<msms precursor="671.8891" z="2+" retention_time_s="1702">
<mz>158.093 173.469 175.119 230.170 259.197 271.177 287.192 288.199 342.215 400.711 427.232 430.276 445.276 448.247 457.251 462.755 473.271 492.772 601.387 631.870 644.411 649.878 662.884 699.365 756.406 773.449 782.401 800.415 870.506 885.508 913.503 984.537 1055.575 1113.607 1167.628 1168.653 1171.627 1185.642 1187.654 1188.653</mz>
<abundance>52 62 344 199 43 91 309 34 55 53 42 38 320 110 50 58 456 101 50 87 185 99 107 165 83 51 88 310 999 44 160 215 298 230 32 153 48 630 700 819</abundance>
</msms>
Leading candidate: [TMT6plex]-GWPETIAALR, almost certain
Calculated mass: 1341.7608 Da; Intensity explained: 59%; Backbone bonds with an ion: 9 of 9; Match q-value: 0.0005; Organism: Chlamydomonas reinhardtii; Neutral mass: 1341.764 Da
Assignments: [(158.093, "y1-NH3"), (175.119, "y1"), (230.170, "intact tag"), (259.197, "a1"), (271.177, "y2-NH3"), (287.192, "b1"), (288.199, "y2"), (342.215, "y3-NH3"), (430.276, "y4"), (445.276, "a2"), (473.271, "b2"), (644.411, "y6"), (662.884, "parent-H2O²⁺"), (699.365, "b4"), (773.449, "y7"), (782.401, "b5-H2O"), (800.415, "b5"), (870.506, "y8"), (885.508, "a6"), (913.503, "b6"), (984.537, "b7"), (1055.575, "b8"), (1168.653, "b9")]

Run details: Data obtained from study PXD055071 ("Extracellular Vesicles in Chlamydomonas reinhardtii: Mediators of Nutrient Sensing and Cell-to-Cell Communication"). Origin (species): Chlamydomonas reinhardtii. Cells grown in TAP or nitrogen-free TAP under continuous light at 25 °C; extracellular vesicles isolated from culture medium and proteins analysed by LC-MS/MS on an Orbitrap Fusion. The sample: material: extracellular vesicles from culture medium. The proteins were cleaved with trypsin. Fragmentation was carried out by HCD, with Orbitrap Fusion as the instrument.